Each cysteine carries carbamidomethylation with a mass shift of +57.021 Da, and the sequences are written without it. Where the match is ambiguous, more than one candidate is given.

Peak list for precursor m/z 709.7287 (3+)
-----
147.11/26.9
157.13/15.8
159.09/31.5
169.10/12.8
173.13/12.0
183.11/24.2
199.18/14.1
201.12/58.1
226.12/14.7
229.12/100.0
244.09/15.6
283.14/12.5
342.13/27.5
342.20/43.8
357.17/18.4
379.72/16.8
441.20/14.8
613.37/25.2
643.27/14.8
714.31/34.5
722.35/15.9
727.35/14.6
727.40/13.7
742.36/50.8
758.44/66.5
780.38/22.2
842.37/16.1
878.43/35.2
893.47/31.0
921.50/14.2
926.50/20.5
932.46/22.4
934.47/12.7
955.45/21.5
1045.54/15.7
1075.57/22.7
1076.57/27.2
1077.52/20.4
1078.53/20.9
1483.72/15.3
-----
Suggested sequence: AISLHEELISLYPQSSLVK
ID confidence: fairly high, 90%
Modifications: none
Elemental formula: C97H159N23O30
Order not fixed by the main ion series: A1-E7, I9-L11, P13-V18
Fragment matches:
* 147.11 = y1+
* 758.44 = y7+
* 379.72 = y7++
* 921.50 = y8+
* 780.38 = b7+
* 893.47 = b8+
* 1075.57 = b10-H2O+
* 157.13 = a2+
* 1076.57 = b10-H2O+ isotope

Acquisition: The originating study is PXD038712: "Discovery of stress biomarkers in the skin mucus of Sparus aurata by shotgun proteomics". The sample material stems from Sparus aurata. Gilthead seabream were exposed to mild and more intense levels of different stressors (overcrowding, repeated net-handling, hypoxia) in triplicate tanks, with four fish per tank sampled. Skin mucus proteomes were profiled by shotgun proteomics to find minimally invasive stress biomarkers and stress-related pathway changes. The sample: material: skin mucus; treatment: repeated net-handling. Peptides were produced with trypsin as the protease. Analysis was carried out on Q Exactive.